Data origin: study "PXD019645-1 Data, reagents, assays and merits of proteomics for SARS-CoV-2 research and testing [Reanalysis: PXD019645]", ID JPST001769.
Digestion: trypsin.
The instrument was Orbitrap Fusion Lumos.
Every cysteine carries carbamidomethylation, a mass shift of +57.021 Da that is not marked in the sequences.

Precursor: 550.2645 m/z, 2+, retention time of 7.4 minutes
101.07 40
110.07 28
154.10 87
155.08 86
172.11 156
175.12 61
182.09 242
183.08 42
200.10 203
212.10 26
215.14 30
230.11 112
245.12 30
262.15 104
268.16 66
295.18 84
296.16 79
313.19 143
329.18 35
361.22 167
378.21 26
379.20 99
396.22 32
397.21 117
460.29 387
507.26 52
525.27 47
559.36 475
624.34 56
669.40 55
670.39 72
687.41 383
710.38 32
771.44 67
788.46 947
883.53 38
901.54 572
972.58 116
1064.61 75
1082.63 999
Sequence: no reliable match